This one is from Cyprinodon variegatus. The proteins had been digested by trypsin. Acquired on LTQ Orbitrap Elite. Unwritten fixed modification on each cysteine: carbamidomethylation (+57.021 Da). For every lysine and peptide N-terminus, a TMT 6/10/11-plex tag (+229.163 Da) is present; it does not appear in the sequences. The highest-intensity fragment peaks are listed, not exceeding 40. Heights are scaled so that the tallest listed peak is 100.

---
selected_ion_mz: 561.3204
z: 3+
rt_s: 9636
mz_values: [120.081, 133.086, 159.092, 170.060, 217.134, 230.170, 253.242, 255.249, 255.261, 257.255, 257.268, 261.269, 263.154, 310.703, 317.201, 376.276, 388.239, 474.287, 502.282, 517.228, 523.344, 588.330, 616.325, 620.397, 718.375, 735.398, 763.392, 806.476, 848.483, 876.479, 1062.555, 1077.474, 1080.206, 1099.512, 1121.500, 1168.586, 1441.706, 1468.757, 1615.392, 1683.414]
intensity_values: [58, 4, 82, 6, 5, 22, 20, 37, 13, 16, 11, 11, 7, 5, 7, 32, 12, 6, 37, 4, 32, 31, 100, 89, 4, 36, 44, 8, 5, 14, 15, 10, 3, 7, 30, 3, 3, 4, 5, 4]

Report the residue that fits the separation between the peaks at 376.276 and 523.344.
Measured gap 147.068 versus residue mass 147.068: a match to phenylalanine (F).

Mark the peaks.
m/z 120.081: Imm-F
m/z 159.092: Imm-W
m/z 230.170: cleaved tag
m/z 310.703: y3 2+
m/z 317.201: b1
m/z 376.276: y1
m/z 388.239: b2
m/z 474.287: a3
m/z 502.282: b3
m/z 523.344: y2
m/z 588.330: a4
m/z 616.325: b4
m/z 620.397: y3
m/z 735.398: a5
m/z 763.392: b5
m/z 806.476: y4
m/z 848.483: a6
m/z 876.479: b6
m/z 1062.555: b7

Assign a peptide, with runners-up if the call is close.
{"SANNFLWPFK": "near certain"}

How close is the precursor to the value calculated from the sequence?
The calculated value is m/z 561.3204, and the resulting error is 0.0 ppm.